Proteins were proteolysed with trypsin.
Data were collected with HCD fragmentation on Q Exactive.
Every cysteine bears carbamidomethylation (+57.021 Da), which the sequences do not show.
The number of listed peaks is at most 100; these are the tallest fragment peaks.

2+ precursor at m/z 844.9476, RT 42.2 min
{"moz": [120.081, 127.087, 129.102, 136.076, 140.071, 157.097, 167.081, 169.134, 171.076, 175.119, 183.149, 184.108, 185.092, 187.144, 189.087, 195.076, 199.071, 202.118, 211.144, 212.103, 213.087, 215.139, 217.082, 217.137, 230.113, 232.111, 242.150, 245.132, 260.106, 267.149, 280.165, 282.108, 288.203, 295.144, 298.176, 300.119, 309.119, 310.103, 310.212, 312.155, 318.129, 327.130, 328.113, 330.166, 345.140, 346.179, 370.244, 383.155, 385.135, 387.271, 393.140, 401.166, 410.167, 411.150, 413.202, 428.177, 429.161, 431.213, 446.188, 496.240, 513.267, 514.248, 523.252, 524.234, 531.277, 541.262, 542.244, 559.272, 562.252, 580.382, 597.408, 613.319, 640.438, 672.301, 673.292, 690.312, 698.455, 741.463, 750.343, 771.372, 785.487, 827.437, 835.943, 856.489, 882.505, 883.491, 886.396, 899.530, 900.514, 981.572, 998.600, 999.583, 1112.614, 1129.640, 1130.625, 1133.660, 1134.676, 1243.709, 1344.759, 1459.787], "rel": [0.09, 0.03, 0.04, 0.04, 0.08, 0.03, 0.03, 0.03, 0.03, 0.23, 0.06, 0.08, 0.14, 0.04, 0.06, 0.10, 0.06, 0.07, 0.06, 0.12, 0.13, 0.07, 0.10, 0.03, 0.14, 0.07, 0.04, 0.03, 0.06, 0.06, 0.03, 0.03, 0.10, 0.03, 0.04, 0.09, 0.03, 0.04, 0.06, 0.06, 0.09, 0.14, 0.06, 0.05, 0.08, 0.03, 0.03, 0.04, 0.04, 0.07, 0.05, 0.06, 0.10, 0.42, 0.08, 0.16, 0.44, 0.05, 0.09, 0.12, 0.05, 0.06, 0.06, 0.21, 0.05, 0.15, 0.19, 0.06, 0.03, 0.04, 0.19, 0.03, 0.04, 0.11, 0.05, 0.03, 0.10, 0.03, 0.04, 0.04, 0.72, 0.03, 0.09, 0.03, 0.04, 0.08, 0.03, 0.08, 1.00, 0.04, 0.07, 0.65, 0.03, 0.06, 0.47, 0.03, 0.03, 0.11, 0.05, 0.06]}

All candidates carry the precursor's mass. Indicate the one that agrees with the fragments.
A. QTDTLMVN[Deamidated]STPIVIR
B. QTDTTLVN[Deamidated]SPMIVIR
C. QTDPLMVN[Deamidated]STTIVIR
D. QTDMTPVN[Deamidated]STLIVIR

Choice A (QTDTLMVN[Deamidated]STPIVIR).

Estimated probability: 0.99
Peak labels: {"ST-H2O internal": 171.076, "y1": 175.119, "PI-CO internal": 183.149, "TL-CO internal": 187.144, "ST internal": 189.087, "TD-H2O internal": 199.071, "a2": 202.118, "PI internal": 211.144, "b2-H2O": 212.103, "b2-NH3": 213.087, "TL internal": 215.139, "TD internal": 217.082, "LM-CO internal": 217.137, "b2": 230.113, "LM internal": 245.132, "y2": 288.203, "TDT-H2O internal": 300.119, "PIV internal": 310.212, "DTL-H2O internal": 312.155, "TDT internal": 318.129, "b3-H2O": 327.130, "b3-NH3": 328.113, "DTL internal": 330.166, "b3": 345.140, "TLM internal": 346.179, "y3-NH3": 370.244, "y3": 387.271, "N[Deamidated]STP internal": 401.166, "b4-H2O": 428.177, "b4-NH3": 429.161, "TDTL internal": 431.213, "b4": 446.188, "a5": 531.277, "b5-H2O": 541.262, "b5-NH3": 542.244, "b5": 559.272, "y5-NH3": 580.382, "y5": 597.408, "b6-H2O": 672.301, "b6-NH3": 673.292, "b6": 690.312, "y6": 698.455, "b7-H2O": 771.372, "y7": 785.487, "prec-H2O++": 835.943, "y8-H2O": 882.505, "y8-NH3": 883.491, "b8-H2O": 886.396, "y8": 900.514, "y9-H2O": 981.572, "y9": 999.583, "y10-H2O": 1112.614, "y10": 1130.625, "y11": 1243.709, "y12": 1344.759, "y13": 1459.787}